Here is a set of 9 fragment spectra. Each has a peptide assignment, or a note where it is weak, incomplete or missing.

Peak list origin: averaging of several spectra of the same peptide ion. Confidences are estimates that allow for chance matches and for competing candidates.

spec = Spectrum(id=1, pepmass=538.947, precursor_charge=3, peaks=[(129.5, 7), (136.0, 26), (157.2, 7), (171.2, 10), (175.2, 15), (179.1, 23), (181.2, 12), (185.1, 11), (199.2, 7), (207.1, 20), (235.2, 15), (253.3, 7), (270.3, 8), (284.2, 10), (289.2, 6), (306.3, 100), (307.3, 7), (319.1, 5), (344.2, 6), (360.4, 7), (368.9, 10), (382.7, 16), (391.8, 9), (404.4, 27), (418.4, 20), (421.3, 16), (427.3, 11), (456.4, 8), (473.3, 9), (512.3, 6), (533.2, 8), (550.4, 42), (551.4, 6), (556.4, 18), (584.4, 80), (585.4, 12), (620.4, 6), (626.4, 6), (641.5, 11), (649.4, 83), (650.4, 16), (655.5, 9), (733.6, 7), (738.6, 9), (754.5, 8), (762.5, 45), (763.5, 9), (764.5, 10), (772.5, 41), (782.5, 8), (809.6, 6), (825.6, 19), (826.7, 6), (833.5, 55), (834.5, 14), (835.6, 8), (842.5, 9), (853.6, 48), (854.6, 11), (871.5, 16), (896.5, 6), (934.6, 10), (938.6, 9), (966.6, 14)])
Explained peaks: 175.2 -> y1 +R | 306.3 -> y2 +M | 421.3 -> y3 +D | 550.4 -> y4 +E | 649.4 -> y5 +V | 762.5 -> y6 +I | 833.5 -> y7 +A | 934.6 -> y8 +T | 270.3 -> b2 +LR | 136.0 -> b2 2+ | 456.4 -> b4 +EG | 584.4 -> b5 +Q | 782.5 -> b7 +PT | 391.8 -> b7 2+ | 853.6 -> b8 +A | 427.3 -> b8 2+ | 966.6 -> b9 +I | 655.5 -> b12 2+ +VED | 157.2 -> y1-H2O | 289.2 -> y2-NH3 | 253.3 -> b2-NH3 | 764.5 -> b7-H2O | 418.4 -> b8-H2O 2+ | 556.4 -> a5 | 551.4 -> y4 M+1 | 585.4 -> b5 M+1 | 650.4 -> y5 M+1 | 763.5 -> y6 M+1 | 834.5 -> y7 M+1 | 854.6 -> b8 M+1
ID: LREGQPTAIVEDMR (secure, 99%)
Mods: none

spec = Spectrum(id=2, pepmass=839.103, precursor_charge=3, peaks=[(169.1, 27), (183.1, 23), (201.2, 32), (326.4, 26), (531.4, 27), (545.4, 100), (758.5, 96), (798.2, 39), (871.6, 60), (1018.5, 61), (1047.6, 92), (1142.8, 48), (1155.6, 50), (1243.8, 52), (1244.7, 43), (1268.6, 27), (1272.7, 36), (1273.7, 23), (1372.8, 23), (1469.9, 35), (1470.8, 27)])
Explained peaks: 545.4 -> y5 | 1243.8 -> y12 | 1372.8 -> y13 +E | 1469.9 -> y14 +P | 1272.7 -> b10 | 1142.8 -> b20 2+ or y11 | 1244.7 -> y12 M+1 | 1273.7 -> b10 M+1 | 1470.8 -> y14 M+1
ID: PQTDRW[+15.9949]VFPETNTGIIVLAEGR (uncertain, 60%)

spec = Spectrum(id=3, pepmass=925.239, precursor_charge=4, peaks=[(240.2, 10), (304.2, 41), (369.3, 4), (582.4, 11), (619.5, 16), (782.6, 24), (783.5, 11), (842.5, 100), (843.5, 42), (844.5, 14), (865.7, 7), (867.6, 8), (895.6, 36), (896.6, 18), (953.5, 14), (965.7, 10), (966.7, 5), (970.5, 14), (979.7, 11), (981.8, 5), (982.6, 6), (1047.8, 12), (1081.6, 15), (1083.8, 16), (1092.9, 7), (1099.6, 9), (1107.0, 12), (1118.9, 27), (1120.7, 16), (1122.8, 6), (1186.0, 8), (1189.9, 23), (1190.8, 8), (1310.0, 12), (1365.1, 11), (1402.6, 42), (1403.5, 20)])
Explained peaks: 304.2 -> y2 +ER | 582.4 -> y4 +YD | 842.5 -> y6 +PY | 970.5 -> y7 +Q | 1047.8 -> y17 2+ | 1118.9 -> y19 2+ +AA | 1189.9 -> y21 2+ +AA | 1402.6 -> y25 2+ | 782.6 -> b7 | 895.6 -> b8 +I | 1120.7 -> b10 +PQ | 1107.0 -> b21 2+ | 1186.0 -> b23 2+ +TG | 1365.1 -> b26 2+ +TEQ | 953.5 -> y7-NH3 | 1092.9 -> a10 | 783.5 -> b7 M+1 | 843.5 -> y6 M+1 | 896.6 -> b8 M+1
ID: LYGVVLHIPQISAAAALRPQLTGTEQQPYYDER (probable, 90%)
Mods: none

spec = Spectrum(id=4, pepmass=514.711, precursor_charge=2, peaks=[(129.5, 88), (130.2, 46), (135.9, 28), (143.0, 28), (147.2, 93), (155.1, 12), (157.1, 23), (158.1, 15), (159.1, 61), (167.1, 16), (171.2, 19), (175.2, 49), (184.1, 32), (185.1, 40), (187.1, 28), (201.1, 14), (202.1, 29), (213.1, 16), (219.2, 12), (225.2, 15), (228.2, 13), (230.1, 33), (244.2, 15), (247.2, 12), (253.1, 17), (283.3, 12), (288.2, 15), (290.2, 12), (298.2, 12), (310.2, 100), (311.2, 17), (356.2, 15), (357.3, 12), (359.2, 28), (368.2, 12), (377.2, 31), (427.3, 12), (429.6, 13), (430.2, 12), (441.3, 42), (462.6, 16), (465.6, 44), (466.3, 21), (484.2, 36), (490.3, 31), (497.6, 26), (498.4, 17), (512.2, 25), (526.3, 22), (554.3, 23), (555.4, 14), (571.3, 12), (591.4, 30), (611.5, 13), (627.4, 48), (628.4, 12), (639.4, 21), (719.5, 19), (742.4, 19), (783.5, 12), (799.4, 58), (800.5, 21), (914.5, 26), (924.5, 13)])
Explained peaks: 147.2 -> y1 +K | 310.2 -> y2 +Y | 441.3 -> y3 +M | 627.4 -> y4 +W | 742.4 -> y5 +D | 799.4 -> y6 +G | 914.5 -> y7 +D | 230.1 -> b2 +ND | 130.2 -> y1-NH3 | 213.1 -> b2-NH3 | 571.3 -> b5-NH3 | 202.1 -> a2 | 159.1 -> immonium W | 628.4 -> y4 M+1 | 800.5 -> y6 M+1
ID: NDGDWMYK (secure, 99%)
Mods: none

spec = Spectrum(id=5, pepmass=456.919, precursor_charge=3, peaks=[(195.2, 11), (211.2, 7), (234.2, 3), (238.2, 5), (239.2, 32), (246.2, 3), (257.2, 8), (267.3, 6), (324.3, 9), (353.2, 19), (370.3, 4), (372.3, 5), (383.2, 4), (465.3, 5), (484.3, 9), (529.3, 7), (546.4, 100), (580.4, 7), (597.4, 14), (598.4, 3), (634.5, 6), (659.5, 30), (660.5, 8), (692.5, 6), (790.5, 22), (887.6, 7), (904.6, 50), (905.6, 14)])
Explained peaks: 238.2 -> y4 2+ | 546.4 -> y5 +A | 659.5 -> y6 +L | 790.5 -> y7 +M | 904.6 -> y8 +N | 465.3 -> b4 | 257.2 -> y2-NH3 | 370.3 -> y3-H2O | 529.3 -> y5-NH3 | 887.6 -> y8-NH3 | 692.5 -> b6-H2O | 660.5 -> y6 M+1 | 905.6 -> y8 M+1
ID: LLTHNMLASNVR (secure, 99%)
Mods: none

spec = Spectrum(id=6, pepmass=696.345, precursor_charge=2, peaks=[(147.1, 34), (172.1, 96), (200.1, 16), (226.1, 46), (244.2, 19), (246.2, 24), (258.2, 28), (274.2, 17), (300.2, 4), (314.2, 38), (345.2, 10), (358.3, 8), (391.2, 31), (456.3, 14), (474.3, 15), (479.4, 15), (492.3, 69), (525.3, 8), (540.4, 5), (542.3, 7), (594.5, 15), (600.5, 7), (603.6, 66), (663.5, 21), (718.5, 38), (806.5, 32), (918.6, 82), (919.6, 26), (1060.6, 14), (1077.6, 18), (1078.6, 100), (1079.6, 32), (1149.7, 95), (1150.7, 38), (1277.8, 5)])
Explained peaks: 147.1 -> y1 +K | 391.2 -> y3 +DE | 492.3 -> y4 +T | 718.5 -> y6 +IL | 918.6 -> y8 +LS | 1078.6 -> y9 +C[+57.0215] | 1149.7 -> y10 +A | 1277.8 -> y12 +GA | 172.1 -> b2 +NG | 314.2 -> b4 +AA | 258.2 -> y2-H2O | 1060.6 -> y9-H2O | 226.1 -> b3-NH3 | 456.3 -> b5-H2O | 474.3 -> b5 or y4-H2O | 919.6 -> y8 M+1 | 1079.6 -> y9 M+1 | 1150.7 -> y10 M+1
ID: NGAAC[+57.0215]LSILTDEK (secure, 99%)
Mods: carbamidomethylation on C5

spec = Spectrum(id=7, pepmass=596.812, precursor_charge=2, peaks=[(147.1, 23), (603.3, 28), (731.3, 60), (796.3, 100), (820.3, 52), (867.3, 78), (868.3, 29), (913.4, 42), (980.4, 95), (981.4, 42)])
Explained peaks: 796.3 -> y8 | 867.3 -> y9 +A | 980.4 -> y10 +L | 868.3 -> y9 M+1 | 981.4 -> y10 M+1
ID: LVLASSGSDSTR (probable, 90%)
Mods: none

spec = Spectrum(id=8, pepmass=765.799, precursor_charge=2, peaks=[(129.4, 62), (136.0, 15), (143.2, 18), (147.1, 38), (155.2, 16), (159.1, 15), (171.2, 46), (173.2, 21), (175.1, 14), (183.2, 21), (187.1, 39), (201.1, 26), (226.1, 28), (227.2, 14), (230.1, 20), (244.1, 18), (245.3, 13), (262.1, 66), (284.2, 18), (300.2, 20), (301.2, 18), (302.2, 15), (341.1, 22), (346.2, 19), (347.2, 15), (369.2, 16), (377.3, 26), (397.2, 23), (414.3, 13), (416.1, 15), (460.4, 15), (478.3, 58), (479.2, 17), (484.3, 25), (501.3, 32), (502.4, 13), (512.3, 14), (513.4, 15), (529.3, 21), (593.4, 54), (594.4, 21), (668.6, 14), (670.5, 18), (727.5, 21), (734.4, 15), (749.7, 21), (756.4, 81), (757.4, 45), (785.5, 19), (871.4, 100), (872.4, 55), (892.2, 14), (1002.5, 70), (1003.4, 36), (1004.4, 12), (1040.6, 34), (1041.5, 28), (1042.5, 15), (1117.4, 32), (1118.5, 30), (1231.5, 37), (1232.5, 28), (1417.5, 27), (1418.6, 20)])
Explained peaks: 147.1 -> y1 +K | 262.1 -> y2 +D | 377.3 -> y3 +D | 478.3 -> y4 +T | 593.4 -> y5 +D | 756.4 -> y6 +Y | 871.4 -> y7 +D | 1002.5 -> y8 +M | 1117.4 -> y9 +D | 1231.5 -> y10 +N | 1417.5 -> y12 +GE | 171.2 -> b2 +LG | 300.2 -> b3 +E | 414.3 -> b4 +N | 529.3 -> b5 +D | 244.1 -> y2-H2O | 397.2 -> b4-NH3 | 512.3 -> b5-NH3 | 143.2 -> a2 | 501.3 -> a5 | 479.2 -> y4 M+1 | 594.4 -> y5 M+1 | 872.4 -> y7 M+1 | 1003.4 -> y8 M+1 | 1232.5 -> y10 M+1 | 1418.6 -> y12 M+1
ID: LGENDMDYDTDDK (secure, 99%)
Mods: none

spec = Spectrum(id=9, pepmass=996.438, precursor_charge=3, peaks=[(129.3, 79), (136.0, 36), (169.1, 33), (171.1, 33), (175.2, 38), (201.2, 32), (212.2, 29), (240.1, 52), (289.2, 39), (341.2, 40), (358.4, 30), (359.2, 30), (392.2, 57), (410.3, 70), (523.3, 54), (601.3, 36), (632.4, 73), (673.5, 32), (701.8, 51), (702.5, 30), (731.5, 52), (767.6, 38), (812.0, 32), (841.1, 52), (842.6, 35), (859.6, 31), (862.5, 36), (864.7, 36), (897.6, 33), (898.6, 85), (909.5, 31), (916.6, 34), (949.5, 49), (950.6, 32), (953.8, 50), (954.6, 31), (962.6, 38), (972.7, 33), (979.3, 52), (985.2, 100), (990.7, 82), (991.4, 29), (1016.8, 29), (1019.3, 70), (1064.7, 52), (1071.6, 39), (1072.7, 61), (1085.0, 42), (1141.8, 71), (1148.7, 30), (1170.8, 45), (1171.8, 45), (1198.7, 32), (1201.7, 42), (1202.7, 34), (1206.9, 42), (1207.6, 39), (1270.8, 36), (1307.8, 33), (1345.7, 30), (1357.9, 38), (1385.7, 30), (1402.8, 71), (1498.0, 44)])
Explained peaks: 175.2 -> y1 +R | 289.2 -> y2 +N | 632.4 -> y5 +TLE | 731.5 -> y6 +V | 862.5 -> y7 +M | 949.5 -> y8 +S | 1064.7 -> y9 +D | 1201.7 -> y10 +H | 1345.7 -> y12 +GS | 1402.8 -> y13 +G | 701.8 -> y13 2+ | 767.6 -> y14 2+ +M | 841.1 -> y15 2+ +F | 898.6 -> y16 2+ +D | 1085.0 -> y19 2+ +MLQ[+0.9840] | 358.4 -> b3 +QQT | 1307.8 -> b11 | 962.6 -> b17 2+ | 990.7 -> precursor-H2O 3+ | 950.6 -> y8 M+1 | 1202.7 -> y10 M+1
ID: QQTSLM[+15.9949]NMLQ[+0.9840]DFMGGSHDSMVTLENR (probable, 85%); or QQTSLM[+15.9949]N[+0.9840]MLQDFMGGSHDSMVTLENR (outside chance, 10%)
Localization is not certain.
Mods: oxidation on M6 and deamidation on Q10

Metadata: The material is from Zea mays. Method used for fragmentation: HCD. Expect fragment mass errors of up to 0.5 m/z.